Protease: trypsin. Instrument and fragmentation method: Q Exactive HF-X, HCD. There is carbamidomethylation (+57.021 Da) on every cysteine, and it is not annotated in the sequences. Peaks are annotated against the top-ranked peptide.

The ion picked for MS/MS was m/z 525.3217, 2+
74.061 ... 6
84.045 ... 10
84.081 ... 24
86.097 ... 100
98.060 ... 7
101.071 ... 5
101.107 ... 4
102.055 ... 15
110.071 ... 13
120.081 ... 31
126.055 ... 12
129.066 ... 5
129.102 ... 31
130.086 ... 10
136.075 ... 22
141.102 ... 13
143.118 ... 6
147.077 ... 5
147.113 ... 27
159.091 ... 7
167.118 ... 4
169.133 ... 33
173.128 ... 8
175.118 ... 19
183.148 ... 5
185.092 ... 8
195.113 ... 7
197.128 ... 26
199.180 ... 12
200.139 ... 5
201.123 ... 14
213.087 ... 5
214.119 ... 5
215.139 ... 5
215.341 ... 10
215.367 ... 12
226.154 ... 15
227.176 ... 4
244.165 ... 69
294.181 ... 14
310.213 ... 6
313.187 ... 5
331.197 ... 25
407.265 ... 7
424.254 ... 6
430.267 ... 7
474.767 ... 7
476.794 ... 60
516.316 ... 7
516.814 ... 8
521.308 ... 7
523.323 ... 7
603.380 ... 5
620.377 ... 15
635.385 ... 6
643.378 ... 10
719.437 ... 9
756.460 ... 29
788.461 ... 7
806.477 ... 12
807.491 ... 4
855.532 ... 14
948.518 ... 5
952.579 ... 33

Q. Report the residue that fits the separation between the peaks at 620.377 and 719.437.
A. Spacing 99.060 -> valine (V), residue mass 99.068.

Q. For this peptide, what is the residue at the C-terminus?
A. It is lysine (K).

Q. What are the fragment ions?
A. {"147.11": "y1 +K", "244.17": "y2 +P", "331.20": "y3 +S", "430.27": "y4 +V", "643.38": "y6 +NV", "756.46": "y7 +L", "855.53": "y8 +V", "952.58": "y9 +P", "476.79": "y9^2", "195.11": "b2 +PP", "294.18": "b3 +V", "407.27": "b4 +L", "521.31": "b5 +N", "620.38": "b6 +V", "719.44": "b7 +V", "806.48": "b8 +S", "129.10": "y1-H2O", "130.09": "y1-NH3", "226.15": "y2-H2O", "313.19": "y3-H2O", "788.46": "b8-H2O", "167.12": "a2", "516.32": "parent-H2O^2", "516.81": "parent-NH3^2", "169.13": "int. PV-CO", "185.09": "int. SP", "197.13": "int. PV", "214.12": "int. NV", "310.21": "int. PVL", "424.25": "int. PVLN", "523.32": "int. PVLNV", "84.08": "imm K-NH3", "86.10": "imm L/I", "101.11": "imm K"}

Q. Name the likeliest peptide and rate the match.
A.
- PPVLNVVSPK: 99%